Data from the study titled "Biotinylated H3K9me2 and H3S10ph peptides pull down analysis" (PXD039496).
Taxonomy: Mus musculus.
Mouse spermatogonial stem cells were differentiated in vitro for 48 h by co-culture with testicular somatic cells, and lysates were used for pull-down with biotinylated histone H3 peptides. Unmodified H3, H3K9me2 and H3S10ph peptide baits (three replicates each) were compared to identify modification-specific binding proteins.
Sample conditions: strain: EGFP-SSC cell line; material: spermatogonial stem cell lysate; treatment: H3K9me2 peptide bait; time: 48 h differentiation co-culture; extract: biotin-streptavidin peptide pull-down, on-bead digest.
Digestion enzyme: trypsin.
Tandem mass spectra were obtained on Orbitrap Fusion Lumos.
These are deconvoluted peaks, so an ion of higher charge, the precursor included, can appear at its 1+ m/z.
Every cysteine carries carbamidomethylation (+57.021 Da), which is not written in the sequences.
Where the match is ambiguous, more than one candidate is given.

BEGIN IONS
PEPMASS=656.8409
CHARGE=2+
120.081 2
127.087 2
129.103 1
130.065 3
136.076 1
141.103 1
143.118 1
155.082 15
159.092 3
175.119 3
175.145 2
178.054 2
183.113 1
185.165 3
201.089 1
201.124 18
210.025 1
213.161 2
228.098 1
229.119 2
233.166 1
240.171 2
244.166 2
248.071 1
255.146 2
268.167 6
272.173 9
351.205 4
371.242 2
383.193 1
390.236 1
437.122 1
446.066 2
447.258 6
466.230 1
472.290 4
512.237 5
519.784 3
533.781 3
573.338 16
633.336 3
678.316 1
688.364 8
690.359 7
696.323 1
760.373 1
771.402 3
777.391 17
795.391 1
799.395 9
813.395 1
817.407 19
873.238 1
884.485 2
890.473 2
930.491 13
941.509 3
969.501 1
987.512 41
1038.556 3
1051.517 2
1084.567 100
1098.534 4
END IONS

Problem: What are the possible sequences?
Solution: DIPGLT[Formyl]DTTVPR
Confidence: probable, 90%

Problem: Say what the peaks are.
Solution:
ion	m/z
internal-PG-CO	127.087
internal-PG	155.082
y1	175.119
a2	201.124
b2	229.119
y2-NH3	255.146
internal-IPG	268.167
y2	272.173
y3	371.242
b4	383.193
y4	472.290
internal-PGLT[Formyl]D	512.237
y10-H2O++	533.781
y5	573.338
y6	688.364
y7-H2O	799.395
y7	817.407
y8	930.491
y9-H2O	969.501
y9	987.512
y10	1084.567

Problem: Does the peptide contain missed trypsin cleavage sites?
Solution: No, none.

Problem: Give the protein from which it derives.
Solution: Small ribosomal subunit protein eS6 (Rps6, P62754), residues 120 to 131.

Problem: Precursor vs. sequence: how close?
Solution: The calculated m/z equals 656.8408; accordingly, the error equals +0.2 ppm.